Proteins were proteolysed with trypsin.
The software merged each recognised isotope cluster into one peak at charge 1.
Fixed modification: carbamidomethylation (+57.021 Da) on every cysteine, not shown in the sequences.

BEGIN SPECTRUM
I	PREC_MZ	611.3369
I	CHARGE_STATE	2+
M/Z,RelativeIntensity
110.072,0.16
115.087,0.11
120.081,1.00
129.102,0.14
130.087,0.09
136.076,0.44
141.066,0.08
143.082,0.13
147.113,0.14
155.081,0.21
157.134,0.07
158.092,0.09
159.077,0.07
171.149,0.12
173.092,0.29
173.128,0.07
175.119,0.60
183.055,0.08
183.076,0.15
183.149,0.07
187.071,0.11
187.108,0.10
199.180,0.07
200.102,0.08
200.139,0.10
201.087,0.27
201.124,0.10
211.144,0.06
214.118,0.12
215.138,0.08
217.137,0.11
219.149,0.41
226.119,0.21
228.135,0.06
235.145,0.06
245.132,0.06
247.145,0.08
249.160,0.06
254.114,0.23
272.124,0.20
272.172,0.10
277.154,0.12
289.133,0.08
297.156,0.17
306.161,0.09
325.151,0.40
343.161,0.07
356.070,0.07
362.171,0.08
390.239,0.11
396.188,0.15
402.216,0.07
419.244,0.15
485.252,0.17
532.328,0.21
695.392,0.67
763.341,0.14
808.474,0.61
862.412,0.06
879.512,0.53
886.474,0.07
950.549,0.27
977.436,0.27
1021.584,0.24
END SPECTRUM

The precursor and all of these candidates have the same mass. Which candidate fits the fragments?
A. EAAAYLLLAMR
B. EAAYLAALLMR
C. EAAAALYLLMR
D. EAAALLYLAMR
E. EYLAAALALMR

The answer is EAAAALYLLMR, option C. b and y ions matched to peaks: 8 for A, 8 for B, 12 for C, 8 for D and 3 for E.

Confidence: very strong
Peak annotations: int. AA-28 (115.087), Imm-Y (136.076), int. AA (143.082), y1-17 (158.092), a2 (173.092), y1 (175.119), b2-18 (183.076), b2 (201.087), int. AAA (214.118), int. LM-28 (217.137), int. LM (245.132), int. LY-28 (249.160), b3-18 (254.114), b3 (272.124), int. LY (277.154), y2-17 (289.133), y2 (306.161), b4-18 (325.151), b4 (343.161), int. LYL (390.239), b5-18 (396.188), y3-17 (402.216), y3 (419.244), y4 (532.328), y5 (695.392), y6 (808.474), y7 (879.512), y8 (950.549), y9 (1021.584)